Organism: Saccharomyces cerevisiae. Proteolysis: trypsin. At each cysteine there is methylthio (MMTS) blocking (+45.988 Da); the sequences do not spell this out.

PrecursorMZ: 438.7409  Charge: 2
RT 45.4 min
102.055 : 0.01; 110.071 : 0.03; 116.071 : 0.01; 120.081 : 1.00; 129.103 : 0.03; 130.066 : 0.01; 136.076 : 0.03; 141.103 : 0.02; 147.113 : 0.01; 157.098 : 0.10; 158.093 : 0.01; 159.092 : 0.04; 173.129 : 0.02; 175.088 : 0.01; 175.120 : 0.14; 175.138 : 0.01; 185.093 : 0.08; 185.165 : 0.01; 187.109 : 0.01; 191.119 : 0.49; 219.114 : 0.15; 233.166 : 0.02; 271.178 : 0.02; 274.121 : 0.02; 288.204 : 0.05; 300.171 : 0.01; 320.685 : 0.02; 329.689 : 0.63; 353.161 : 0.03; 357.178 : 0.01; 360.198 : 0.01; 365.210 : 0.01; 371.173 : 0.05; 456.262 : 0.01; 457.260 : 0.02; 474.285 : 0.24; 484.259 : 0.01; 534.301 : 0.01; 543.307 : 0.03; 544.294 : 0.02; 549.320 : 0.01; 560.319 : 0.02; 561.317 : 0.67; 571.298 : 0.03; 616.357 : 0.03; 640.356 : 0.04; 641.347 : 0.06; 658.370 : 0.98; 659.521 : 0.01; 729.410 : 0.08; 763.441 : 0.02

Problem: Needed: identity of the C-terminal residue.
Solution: Residue: arginine (R).

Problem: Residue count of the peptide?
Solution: Length: 7 residues.

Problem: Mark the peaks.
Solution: y1 (175.12); y2 (288.20); y3 (474.29); y4 (561.32); y5 (658.37); y5++ (329.69); y6 (729.41); y6++ (365.21); b2 (219.11); y1-NH3 (158.09); y2-NH3 (271.18); y3-NH3 (457.26); y4-H2O (543.31); y4-NH3 (544.29); y5-H2O (640.36); y5-NH3 (641.35); y5-H2O++ (320.69); a2 (191.12); int PS-CO (157.10); int PS (185.09); int SW (274.12); int WI (300.17); int PSW-H2O (353.16); int PSW (371.17); int PSWI (484.26); imm(F) (120.08); imm(W) (159.09)

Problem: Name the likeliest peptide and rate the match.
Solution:
- FAPSWIR (prob. 99%)

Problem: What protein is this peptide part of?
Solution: Protein adenylyltransferase SelO, mitochondrial (FMP40, Q08968), residues 221 to 227.